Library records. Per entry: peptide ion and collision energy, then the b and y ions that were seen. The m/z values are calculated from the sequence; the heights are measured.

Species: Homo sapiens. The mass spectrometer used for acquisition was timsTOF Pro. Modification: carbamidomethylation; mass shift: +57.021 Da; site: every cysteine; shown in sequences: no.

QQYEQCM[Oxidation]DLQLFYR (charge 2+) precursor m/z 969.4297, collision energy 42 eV
• mass=485.251, height=1000 [y3]
• mass=549.230, height=720 [b4]
• mass=598.335, height=456 [y4]
• mass=677.289, height=480 [b5]
• mass=726.393, height=960 [y5]
• mass=839.477, height=176 [y6]
• mass=954.504, height=600 [y7]
• mass=1101.540, height=360 [y8]
• mass=1681.735, height=280 [y12]

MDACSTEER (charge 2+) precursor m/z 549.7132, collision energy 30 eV
• mass=247.075, height=822 [b2]
• mass=318.112, height=661 [b3]
• mass=433.204, height=669 [y3]
• mass=534.252, height=1000 [y4]
• mass=621.284, height=593 [y5]
• mass=781.315, height=771 [y6]
• mass=852.352, height=780 [y7]
• mass=967.379, height=949 [y8]

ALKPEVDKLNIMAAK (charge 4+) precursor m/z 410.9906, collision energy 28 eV
• mass=289.187, height=1000 [y3]
• mass=420.228, height=382 [y4]
• mass=502.284, height=424 [y9^2+]
• mass=539.319, height=317 [b5]
• mass=611.364, height=412 [b11^2+]
• mass=638.387, height=519 [b6]
• mass=647.354, height=366 [y6]
• mass=753.414, height=336 [b7]
• mass=760.439, height=271 [y7]
• mass=881.509, height=240 [b8]
• mass=888.534, height=359 [y8]
• mass=1231.672, height=309 [y11]

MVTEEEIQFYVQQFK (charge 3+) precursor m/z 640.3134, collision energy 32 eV
• mass=332.164, height=428 [b3]
• mass=422.240, height=497 [y3]
• mass=461.206, height=428 [b4]
• mass=550.298, height=328 [y4]
• mass=590.249, height=418 [b5]
• mass=649.367, height=497 [y5]
• mass=665.346, height=455 [y10^2+]
• mass=719.292, height=1000 [b6]
• mass=812.430, height=360 [y6]
• mass=959.499, height=423 [y7]
• mass=960.434, height=418 [b8]
• mass=1087.557, height=577 [y8]

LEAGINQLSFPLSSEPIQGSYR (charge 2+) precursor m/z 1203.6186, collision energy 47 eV
• mass=484.277, height=224 [b5]
• mass=598.320, height=1000 [b6]
• mass=610.294, height=471 [y5]
• mass=820.431, height=670 [y7]
• mass=839.462, height=1000 [b8]
• mass=926.494, height=788 [b9]
• mass=1036.506, height=235 [y9]
• mass=1073.563, height=988 [b10]
• mass=1236.622, height=941 [y11]
• mass=1283.699, height=624 [b12]
• mass=1333.675, height=812 [y12]
• mass=1680.859, height=271 [y15]

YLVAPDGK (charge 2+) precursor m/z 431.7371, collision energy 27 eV
• mass=277.155, height=873 [b2]
• mass=319.161, height=508 [y3]
• mass=416.214, height=1000 [y4]
• mass=586.320, height=856 [y6]
• mass=699.404, height=678 [y7]